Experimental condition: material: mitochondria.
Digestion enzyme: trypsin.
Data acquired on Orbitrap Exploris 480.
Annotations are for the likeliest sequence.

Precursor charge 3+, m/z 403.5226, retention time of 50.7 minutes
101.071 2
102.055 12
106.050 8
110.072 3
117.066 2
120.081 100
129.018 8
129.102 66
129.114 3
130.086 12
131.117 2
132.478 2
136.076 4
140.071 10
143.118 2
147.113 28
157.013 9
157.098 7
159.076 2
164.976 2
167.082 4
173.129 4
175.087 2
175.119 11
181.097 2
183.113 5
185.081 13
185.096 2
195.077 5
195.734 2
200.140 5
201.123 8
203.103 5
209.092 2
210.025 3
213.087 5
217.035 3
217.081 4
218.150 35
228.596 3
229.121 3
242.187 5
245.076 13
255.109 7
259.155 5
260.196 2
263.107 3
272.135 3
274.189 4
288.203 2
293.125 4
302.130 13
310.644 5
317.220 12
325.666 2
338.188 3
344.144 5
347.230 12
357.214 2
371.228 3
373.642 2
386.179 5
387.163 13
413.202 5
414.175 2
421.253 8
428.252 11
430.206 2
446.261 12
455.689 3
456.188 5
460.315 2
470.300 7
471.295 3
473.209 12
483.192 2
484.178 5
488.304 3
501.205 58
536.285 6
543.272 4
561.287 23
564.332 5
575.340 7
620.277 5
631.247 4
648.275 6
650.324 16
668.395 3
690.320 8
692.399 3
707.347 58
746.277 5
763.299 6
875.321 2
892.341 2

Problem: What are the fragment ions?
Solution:
120.08 immonium F
129.10 y1-H2O
501.21 b4
218.15 y2
147.11 y1
561.29 y5
387.16 b3
185.08 b3-H2O++
245.08 internal DE
130.09 y1-NH3
446.26 y4
317.22 y3
473.21 a4
102.06 immonium E
428.25 y4-H2O
201.12 y2-NH3
255.11 b2-NH3
648.28 b5
763.30 b6
344.14 internal DEV
386.18 internal RDN
484.18 b4-NH3
620.28 a5
200.14 y2-H2O
746.28 b6-NH3
631.25 b5-NH3
217.08 internal DE-CO
543.27 y5-H2O
272.14 b2
129.11 immonium R
892.34 b7
483.19 b4-H2O
875.32 b7-NH3
373.64 b6-NH3++

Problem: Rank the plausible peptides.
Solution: DRDNFDEVAK
Probability: 0.99
Other possibilities: none in contention